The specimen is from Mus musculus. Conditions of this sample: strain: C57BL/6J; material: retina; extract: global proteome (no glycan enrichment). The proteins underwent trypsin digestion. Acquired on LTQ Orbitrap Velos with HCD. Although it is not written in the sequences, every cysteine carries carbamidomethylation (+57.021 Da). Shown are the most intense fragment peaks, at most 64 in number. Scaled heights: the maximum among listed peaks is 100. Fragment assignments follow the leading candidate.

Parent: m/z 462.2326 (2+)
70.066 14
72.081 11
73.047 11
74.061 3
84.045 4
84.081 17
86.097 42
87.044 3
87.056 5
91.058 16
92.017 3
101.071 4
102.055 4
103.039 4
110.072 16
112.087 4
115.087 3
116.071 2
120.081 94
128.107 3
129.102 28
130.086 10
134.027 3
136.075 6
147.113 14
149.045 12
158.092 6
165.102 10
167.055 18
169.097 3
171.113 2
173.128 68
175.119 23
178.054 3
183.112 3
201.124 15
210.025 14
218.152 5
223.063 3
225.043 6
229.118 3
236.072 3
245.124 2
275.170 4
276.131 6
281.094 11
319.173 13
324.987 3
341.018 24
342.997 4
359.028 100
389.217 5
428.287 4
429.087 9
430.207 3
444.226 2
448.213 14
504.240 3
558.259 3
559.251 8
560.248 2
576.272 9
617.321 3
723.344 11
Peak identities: 84.05 immonium E-H2O, 86.10 immonium L/I, 101.07 immonium Q, 102.06 immonium E, 112.09 immonium R-NH3, 120.08 immonium F, 158.09 y1-NH3, 173.13 a2, 175.12 y1, 183.11 b2-H2O, 201.12 b2, 245.12 y2-NH3, 319.17 y3, 389.22 int. LFQ, 430.21 y4-H2O, 448.21 y4, 558.26 y5-H2O, 559.25 y5-NH3, 576.27 y5, 723.34 y6
Assignment: SLFQEGSR - confident
Modifications: none
Chemical formula: C39H62N12O14
Calculated mass: 922.4508 Da
Error: -0.2 ppm
Cleavages seen: 5 of 7
Observed mass: 922.451 Da
Order not shown by the fragments: S1-L2, G6-S7